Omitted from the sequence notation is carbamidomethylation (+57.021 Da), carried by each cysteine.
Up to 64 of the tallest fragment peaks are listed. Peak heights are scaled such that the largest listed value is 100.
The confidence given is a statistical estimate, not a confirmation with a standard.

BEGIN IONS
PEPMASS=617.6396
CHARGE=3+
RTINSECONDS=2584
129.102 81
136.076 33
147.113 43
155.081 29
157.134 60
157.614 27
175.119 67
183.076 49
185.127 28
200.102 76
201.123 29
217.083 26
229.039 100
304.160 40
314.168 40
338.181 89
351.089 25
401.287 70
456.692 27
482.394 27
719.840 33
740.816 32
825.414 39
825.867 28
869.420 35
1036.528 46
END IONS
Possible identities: {"LAEVECLAESHQHLSK": "probable, 90%"}
Mods: only the fixed ones
Theoretical neutral mass: 1849.8992 Da
Error: -1.2 ppm
Share of listed intensity explained: 38%
Bonds covered: 6 of 15
Source protein: Chromodomain-helicase-DNA-binding protein 5 (CHD5, Q8TDI0)
Position in protein: 1829-1844
Precursor neutral mass: 1849.897 Da
Explained peaks: 129.102 = y1-H2O | 147.113 = y1 | 157.134 = a2 | 185.127 = b2 | 314.168 = b3 | 338.181 = int. HLS | 719.840 = y12++ | 869.420 = y15++ | 1036.528 = y9

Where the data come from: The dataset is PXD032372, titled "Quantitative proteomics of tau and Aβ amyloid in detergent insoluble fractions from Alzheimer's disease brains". The sample analysed here came from Homo sapiens. The proteins underwent trypsin digestion. Measured on Orbitrap Eclipse (HCD).